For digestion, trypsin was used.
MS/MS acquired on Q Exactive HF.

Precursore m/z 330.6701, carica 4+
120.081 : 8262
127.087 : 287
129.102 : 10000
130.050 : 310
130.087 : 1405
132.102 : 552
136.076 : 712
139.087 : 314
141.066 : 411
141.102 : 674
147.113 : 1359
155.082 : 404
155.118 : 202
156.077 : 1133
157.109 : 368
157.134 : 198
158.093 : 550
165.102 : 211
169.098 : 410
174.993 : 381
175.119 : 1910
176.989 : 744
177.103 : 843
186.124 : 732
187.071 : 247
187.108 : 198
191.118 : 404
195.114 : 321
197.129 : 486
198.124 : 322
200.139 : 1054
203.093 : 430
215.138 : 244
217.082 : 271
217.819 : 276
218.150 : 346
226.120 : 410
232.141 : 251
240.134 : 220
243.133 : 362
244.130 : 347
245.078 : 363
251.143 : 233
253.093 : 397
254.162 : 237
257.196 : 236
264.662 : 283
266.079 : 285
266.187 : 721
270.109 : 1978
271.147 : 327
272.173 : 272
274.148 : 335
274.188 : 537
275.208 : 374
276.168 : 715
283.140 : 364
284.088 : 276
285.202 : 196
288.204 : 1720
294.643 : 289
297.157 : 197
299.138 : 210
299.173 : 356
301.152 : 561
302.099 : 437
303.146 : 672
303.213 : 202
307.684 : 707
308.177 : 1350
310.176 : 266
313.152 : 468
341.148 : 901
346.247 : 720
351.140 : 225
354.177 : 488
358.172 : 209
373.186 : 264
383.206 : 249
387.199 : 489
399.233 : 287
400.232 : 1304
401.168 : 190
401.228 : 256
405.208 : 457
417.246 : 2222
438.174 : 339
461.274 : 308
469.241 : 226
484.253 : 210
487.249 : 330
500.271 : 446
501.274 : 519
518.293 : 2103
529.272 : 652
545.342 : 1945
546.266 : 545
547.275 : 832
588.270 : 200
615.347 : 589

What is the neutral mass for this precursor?
That works out to 1318.651 Da: (m/z − 1.00728) × 4.

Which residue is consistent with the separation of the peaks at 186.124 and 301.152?
Gap: 115.028 | Match: aspartate (D) | Residue mass: 115.027

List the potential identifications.
GKDEGFAPGDAKK
Assignment confidence: firm, 99%
Competing matches: none in contention

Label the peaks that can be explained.
y1 (147.113), y2 (275.208), y3 (346.247), y4 (461.274), y5 (518.293), y6 (615.347), y6++ (308.177), b2 (186.124), b3 (301.152), y1-H2O (129.102), y1-NH3 (130.087), y2-H2O (257.196), y6-H2O++ (299.173), b2-NH3 (169.098), b3-H2O (283.140), internal-APG (226.120), internal-PGD (270.109), internal-DEG-H2O (284.088), internal-DEG (302.099), internal-APGD (341.148), internal-GFAP (373.186), internal-PGDAK (469.241), imm F (120.081)

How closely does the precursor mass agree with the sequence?
m/z (calc) = 330.6702; error = -0.3 ppm.

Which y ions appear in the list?
y1, y2, y3, y4, y5 and y6.

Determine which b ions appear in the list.
b2 and b3.

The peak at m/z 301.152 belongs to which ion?
The ion at m/z 301.152 is b3, corresponding to the first 3 residues (GKD), charge 1+.